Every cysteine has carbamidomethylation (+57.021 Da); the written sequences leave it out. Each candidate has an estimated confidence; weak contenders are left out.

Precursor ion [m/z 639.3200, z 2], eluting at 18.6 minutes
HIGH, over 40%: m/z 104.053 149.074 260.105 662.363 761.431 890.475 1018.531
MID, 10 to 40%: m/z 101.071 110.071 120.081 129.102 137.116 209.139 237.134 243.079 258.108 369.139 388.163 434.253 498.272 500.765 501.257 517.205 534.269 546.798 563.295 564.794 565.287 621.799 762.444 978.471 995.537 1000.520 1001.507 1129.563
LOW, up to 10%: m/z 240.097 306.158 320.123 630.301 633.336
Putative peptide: MQQEVVEMRK
Estimated confidence: very high
Molecular formula: C52H92N16O17S2
Calculated monoisotopic mass: 1276.6268 Da
Error: -1.0 ppm
Cleavages seen: 6 of 9
Source protein: Targeting protein for Xklp2 (TPX2, Q9ULW0)
Observed mass: 1276.625 Da
Peak labels: 101.071 = Imm-Q, 104.053 = Imm-M, 129.102 = y1-H2O+, 240.097 = int QE-H2O, 243.079 = b2-NH3+, 258.108 = int QE, 260.105 = b2+, 388.163 = b3+, 434.253 = y3+, 500.765 = y8-H2O++, 501.257 = y8-NH3++, 517.205 = b4+, 563.295 = y4+, 564.794 = y9-H2O++, 565.287 = y9-NH3++, 662.363 = y5+, 761.431 = y6+, 890.475 = y7+, 1000.520 = y8-H2O+, 1001.507 = y8-NH3+, 1018.531 = y8+, 1129.563 = y9-NH3+

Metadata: The specimen is from Homo sapiens. The protease here was trypsin. Precursor fragmentation: HCD.